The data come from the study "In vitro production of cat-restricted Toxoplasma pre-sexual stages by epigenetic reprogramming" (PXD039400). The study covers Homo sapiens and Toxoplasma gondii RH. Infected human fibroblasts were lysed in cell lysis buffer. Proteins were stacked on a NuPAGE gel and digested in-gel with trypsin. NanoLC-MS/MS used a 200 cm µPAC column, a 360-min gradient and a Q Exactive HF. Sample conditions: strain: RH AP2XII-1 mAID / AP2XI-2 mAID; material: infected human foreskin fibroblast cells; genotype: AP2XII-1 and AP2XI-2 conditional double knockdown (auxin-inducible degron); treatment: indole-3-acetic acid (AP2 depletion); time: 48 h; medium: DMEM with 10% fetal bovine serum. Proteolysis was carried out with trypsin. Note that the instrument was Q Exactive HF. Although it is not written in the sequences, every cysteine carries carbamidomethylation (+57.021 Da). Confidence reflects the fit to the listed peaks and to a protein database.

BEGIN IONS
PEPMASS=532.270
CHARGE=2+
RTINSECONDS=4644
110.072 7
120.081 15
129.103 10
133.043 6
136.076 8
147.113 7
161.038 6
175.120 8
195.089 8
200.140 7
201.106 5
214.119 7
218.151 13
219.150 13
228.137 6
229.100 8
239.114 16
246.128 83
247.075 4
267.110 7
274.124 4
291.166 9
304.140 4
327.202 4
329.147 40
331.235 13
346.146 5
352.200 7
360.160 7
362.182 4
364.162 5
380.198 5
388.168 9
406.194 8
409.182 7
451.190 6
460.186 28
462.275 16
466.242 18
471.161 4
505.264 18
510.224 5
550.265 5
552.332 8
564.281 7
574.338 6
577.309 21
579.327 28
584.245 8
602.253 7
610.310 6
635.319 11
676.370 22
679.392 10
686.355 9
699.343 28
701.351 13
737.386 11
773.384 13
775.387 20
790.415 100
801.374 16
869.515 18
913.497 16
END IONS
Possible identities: {"CINVDMIAK": 0.99}
Explained intensity: 49%
Precursor neutral mass: 1062.525 Da
Residues the ladder does not order: C1-I2
Fragment matches: {"y1-H2O": 129.10, "a1": 133.04, "y1": 147.11, "y2-H2O": 200.14, "y2": 218.15, "a2": 246.13, "b2": 274.12, "internal-INV": 327.20, "internal-NVD": 329.15, "y3": 331.24, "internal-VDM": 346.15, "internal-DMI": 360.16, "b3": 388.17, "internal-NVDM": 460.19, "y4": 462.28, "y5": 577.31, "b5-H2O": 584.25, "b5": 602.25, "y6": 676.37, "y7-NH3": 773.38, "y7": 790.42}